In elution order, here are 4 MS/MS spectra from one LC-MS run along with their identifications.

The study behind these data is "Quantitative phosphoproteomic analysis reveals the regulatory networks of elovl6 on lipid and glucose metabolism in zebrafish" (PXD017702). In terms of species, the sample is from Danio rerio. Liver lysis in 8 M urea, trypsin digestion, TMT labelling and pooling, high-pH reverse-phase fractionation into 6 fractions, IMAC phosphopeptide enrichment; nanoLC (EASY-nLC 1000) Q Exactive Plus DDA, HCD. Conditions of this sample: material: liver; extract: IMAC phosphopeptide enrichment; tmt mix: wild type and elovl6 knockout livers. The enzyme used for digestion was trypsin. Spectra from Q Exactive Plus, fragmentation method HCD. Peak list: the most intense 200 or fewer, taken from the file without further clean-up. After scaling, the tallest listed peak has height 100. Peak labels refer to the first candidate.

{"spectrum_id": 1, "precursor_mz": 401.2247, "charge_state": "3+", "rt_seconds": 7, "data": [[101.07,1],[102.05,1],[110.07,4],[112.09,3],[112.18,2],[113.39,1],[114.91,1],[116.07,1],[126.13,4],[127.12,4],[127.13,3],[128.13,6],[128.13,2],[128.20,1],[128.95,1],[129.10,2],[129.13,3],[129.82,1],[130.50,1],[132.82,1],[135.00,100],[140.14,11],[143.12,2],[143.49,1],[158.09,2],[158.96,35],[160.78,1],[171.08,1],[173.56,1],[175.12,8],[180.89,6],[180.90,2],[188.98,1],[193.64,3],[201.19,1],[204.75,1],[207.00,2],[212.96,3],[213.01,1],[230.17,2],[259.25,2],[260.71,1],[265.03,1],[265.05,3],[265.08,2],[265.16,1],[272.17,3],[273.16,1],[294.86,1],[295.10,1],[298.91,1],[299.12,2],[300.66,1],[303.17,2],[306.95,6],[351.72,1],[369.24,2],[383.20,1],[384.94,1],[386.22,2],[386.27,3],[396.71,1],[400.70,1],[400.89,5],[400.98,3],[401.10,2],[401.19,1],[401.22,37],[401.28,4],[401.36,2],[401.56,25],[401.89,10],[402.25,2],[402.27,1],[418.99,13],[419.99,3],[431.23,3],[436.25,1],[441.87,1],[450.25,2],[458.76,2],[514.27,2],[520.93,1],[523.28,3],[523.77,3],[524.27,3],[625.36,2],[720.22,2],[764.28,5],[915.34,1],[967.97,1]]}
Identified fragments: y1 +R 175.12; y2 +Q 303.17; y3 +Q 431.23; b1 +[TMT6plex]-R 386.27; b1(2+) 193.64; b4(2+) +QQE 386.22; b5(2+) +Q 450.25; b6(2+) +Q 514.27; y1-17 158.09; b3-17 625.36; parent(3+) 401.22; imm. Q 101.07; imm. E 102.05; imm. R-17 112.09; intact tag 230.17; reporter ion 126.13; reporter ion 127.12; reporter ion 127.13; reporter ion 128.13; reporter ion 128.13; reporter ion 129.13; parent(3+) 13C 401.56; parent(3+) 13C2 401.89
Plausible peptides:
1. [TMT6plex]-RQQEQQR | highly likely
Molecular formula: C45[13C]4H85N18[15N]O16 | Monoisotopic mass: 1200.6526 Da | Species: Danio rerio

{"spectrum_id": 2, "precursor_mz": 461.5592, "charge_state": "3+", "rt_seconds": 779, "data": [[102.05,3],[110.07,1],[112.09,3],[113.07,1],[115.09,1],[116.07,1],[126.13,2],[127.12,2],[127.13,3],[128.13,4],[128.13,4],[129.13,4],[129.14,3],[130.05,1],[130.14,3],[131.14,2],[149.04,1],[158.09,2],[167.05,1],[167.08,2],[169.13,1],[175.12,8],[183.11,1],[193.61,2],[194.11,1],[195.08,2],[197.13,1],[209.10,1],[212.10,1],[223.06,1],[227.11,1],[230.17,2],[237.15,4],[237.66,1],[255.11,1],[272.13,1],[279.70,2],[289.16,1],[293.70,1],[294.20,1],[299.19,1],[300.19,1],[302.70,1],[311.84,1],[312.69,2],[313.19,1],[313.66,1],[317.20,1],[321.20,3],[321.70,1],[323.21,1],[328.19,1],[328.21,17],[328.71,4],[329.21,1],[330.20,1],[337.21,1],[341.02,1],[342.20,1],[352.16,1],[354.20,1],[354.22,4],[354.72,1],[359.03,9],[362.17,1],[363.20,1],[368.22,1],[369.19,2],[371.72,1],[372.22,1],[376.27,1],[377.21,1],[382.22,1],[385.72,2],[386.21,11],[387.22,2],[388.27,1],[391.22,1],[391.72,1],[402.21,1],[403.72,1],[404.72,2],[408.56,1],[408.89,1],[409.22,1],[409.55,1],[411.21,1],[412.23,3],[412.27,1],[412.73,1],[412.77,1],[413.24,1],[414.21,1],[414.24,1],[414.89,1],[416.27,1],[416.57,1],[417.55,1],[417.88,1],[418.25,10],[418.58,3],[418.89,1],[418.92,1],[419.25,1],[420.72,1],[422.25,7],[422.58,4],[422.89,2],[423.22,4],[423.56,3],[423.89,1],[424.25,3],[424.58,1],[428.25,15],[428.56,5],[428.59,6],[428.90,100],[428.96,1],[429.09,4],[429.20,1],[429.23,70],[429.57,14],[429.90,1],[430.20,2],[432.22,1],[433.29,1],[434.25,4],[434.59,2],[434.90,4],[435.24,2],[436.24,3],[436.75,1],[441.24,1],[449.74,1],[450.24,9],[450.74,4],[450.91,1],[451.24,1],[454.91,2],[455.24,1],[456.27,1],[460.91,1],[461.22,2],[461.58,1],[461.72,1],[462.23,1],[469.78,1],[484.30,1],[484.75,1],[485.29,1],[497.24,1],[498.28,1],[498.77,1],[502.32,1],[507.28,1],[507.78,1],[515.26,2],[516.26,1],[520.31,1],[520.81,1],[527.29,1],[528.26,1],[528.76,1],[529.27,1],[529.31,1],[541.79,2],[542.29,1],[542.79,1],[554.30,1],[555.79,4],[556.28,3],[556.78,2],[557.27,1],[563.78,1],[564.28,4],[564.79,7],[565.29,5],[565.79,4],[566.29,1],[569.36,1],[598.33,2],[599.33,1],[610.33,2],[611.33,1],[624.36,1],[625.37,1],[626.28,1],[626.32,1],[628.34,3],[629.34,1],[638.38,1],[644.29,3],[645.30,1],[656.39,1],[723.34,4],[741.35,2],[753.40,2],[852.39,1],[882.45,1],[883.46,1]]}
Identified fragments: y1 +R 175.12; y2 +N 289.16; y3 +P 386.21; y3(2+) 193.61; y4 +E 515.26; y5 +E 644.29; b1 +[TMT6plex]-S 317.20; b2 +V 416.27; y1-17 158.09; y2-17 272.13; y3-17 369.19; y4-18 497.24; y5-18 626.28; y8-98(2+) 484.75; b3-98 485.29; b4-98(2+) 321.20; b5-98(2+) 385.72; b6-98(2+) 450.24; b8-98(2+) 555.79; a2 388.27; parent-98(3+) 428.90; internal PN 212.10; imm. E 102.05; imm. R-17 112.09; intact tag 230.17; reporter ion 126.13; reporter ion 127.12; reporter ion 127.13; reporter ion 128.13; reporter ion 128.13; reporter ion 129.13; reporter ion 129.14; reporter ion 130.14; reporter ion 131.14; y3(2+) 13C 194.11; b4-98(2+) 13C 321.70; y3 13C 387.22; b6-98(2+) 13C 450.74; b6-98(2+) 13C2 451.24; y4 13C 516.26; y5 13C 645.30
Plausible peptides:
1. [TMT6plex]-SVS[Phospho]REEPNR | highly likely
2. [TMT6plex]-S[Phospho]VSREEPNR | less likely
Localization is not certain.
Molecular formula: C50[13C]4H93N17[15N]O22P | Monoisotopic mass: 1381.6554 Da | Species: Danio rerio

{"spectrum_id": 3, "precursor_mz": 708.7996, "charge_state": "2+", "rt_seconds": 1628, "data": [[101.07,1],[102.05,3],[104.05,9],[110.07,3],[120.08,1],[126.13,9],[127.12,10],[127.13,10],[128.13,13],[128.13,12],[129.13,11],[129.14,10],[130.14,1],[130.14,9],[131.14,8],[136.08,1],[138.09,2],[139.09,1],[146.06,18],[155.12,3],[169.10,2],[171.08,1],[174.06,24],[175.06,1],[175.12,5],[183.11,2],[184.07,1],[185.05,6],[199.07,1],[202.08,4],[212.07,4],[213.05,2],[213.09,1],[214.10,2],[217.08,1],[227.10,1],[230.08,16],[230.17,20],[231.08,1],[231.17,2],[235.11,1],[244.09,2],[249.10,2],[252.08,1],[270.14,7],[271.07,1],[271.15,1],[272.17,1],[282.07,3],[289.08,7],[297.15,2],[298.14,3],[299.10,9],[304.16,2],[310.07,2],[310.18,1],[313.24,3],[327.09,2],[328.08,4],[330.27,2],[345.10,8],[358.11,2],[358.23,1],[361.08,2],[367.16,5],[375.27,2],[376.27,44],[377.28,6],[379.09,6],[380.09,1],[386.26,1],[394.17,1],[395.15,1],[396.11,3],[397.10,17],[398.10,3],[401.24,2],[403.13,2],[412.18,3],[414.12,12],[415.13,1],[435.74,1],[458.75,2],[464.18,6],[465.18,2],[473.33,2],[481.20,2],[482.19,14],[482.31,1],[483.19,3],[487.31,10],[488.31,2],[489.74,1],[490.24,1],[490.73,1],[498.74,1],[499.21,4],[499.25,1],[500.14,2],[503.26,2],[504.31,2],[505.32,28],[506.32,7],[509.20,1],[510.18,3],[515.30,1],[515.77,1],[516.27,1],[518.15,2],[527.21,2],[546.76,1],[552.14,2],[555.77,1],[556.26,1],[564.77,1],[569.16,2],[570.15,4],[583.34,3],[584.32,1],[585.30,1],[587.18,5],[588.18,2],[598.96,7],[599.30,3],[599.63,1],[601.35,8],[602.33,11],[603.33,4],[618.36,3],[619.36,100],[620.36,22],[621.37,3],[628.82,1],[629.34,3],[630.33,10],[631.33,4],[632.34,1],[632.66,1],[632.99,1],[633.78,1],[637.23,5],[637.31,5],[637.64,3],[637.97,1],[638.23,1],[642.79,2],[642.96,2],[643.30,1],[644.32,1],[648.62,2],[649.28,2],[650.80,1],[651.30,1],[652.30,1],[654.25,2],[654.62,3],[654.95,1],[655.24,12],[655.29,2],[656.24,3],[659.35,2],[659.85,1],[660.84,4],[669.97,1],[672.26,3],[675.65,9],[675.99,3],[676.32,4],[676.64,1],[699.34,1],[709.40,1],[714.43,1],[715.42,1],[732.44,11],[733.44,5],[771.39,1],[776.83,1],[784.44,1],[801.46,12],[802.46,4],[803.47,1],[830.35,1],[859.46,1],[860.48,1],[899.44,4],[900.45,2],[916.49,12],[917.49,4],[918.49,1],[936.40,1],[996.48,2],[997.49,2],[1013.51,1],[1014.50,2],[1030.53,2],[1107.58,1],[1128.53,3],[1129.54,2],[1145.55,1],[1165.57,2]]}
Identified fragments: y1 +K[TMT6plex] 376.27; y2 +E 505.32; y3 +N 619.36; y4 +I 732.44; y5 +S[Phospho] 899.44; b1 +[Acetyl]-M 174.06; b2 +D 289.08; b3 +N 403.13; b4 +D 518.15; y2-18 487.31; y3-18 601.35; y3-17 602.33; y4-18 714.43; y4-17 715.42; y5-98 801.46; y5-98(2+) 401.24; y6-98 916.49; y6-98(2+) 458.75; y7-98 1030.53; y7-98(2+) 515.77; y8-98 1145.55; b2-18 271.07; b4-18 500.14; b5-98 587.18; a1 146.06; internal DN-28 202.08; internal DN 230.08; internal NE 244.09; internal DND 345.10; internal DS[Phospho]I 396.11; imm. E 102.05; imm. M 104.05; intact tag 230.17; reporter ion 126.13; reporter ion 127.12; reporter ion 127.13; reporter ion 128.13; reporter ion 128.13; reporter ion 129.13; reporter ion 129.14; reporter ion 130.14; reporter ion 130.14; reporter ion 131.14; b1 13C 175.06; internal DN 13C 231.08; intact tag 13C 231.17; y1 13C 377.28; y2-18 13C 488.31; y2 13C 506.32; y7-98(2+) 13C 516.27; b5-98 13C 588.18; y3-17 13C 603.33; y3 13C 620.36; y3 13C2 621.37; y4 13C 733.44; y5-98 13C 802.46; y5-98 13C2 803.47; y5 13C 900.45; y6-98 13C 917.49; y6-98 13C2 918.49
Plausible peptides:
1. [Acetyl]-MDNDS[Phospho]INEK[TMT6plex] | almost certain
Molecular formula: C51[13C]4H91N13[15N]O25PS | Monoisotopic mass: 1415.5843 Da | Species: Danio rerio

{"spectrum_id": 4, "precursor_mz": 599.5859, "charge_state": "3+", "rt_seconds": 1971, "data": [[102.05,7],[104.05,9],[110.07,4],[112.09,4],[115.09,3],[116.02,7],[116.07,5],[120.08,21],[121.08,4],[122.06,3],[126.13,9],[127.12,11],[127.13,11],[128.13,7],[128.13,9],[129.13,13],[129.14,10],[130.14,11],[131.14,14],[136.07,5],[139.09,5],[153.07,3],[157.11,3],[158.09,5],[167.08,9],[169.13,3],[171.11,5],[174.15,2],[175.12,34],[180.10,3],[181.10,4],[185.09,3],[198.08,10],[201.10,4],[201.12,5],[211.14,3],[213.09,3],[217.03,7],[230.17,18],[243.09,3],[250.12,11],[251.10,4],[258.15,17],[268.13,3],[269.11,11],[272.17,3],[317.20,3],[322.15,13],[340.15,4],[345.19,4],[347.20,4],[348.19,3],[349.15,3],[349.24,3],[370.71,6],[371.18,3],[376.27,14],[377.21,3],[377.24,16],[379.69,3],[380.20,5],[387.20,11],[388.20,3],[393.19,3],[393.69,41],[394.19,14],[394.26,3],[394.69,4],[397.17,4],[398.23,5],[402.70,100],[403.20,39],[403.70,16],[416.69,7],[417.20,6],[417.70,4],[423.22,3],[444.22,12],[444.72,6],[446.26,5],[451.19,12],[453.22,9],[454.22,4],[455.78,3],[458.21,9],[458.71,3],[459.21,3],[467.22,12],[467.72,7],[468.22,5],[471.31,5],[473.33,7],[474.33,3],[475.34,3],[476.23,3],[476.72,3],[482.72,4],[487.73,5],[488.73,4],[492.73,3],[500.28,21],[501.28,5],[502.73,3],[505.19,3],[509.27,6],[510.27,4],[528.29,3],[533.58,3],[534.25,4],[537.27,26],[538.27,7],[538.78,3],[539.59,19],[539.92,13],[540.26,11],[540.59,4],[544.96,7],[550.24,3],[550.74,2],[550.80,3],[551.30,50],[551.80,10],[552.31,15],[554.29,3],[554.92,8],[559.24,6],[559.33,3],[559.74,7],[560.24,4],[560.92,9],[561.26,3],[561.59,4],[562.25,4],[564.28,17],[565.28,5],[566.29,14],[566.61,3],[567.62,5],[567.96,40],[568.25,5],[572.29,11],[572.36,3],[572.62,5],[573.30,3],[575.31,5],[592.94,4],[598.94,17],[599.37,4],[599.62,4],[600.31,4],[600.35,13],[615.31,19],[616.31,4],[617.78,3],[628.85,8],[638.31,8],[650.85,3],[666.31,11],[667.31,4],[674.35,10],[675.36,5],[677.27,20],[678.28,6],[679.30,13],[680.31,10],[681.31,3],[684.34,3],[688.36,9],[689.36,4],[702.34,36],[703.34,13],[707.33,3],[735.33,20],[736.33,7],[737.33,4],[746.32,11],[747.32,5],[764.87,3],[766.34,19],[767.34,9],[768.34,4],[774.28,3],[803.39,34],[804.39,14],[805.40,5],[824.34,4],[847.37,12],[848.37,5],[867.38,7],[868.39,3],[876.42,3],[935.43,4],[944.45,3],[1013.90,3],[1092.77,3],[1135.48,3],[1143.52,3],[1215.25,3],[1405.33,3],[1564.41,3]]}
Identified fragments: y1 +R 175.12; y2 +M[Oxidation] 322.15; y3 +E 451.19; y4 +L 564.28; y5 +D 679.30; y6 +S 766.34; y7 +T 867.38; y8(2+) +P 482.72; b1 +[TMT6plex]-F 377.24; b2 +C[Carbamidomethyl] 537.27; b3 +E 666.31; y1-18 157.11; y1-17 158.09; y2-64 258.15; y2-17(2+) 153.07; y3-64 387.20; y4-64 500.28; y5-64 615.31; y6-64 702.34; y7-64 803.39; b4-98 735.33; b8-98 1135.48; a1 349.24; a2 509.27; a3 638.31; internal TSDL 417.20; internal DLEM[Oxidation] 505.19; imm. E 102.05; imm. M 104.05; imm. R-17 112.09; imm. F 120.08; intact tag 230.17; reporter ion 126.13; reporter ion 127.12; reporter ion 127.13; reporter ion 128.13; reporter ion 128.13; reporter ion 129.13; reporter ion 129.14; reporter ion 130.14; reporter ion 131.14; imm. F 13C 121.08; y4-64 13C 501.28; b2 13C 538.27; y4 13C 565.28; y5-64 13C 616.31; b3 13C 667.31; y5 13C 680.31; y5 13C2 681.31; y6-64 13C 703.34; b4-98 13C 736.33; y6 13C 767.34; y6 13C2 768.34; y7-64 13C 804.39; y7-64 13C2 805.40; y7 13C 868.39
Plausible peptides:
1. [TMT6plex]-FC[Carbamidomethyl]ES[Phospho]PTSDLEM[Oxidation]R | almost certain
Molecular formula: C68[13C]4H115N17[15N]O29PS2 | Monoisotopic mass: 1795.7361 Da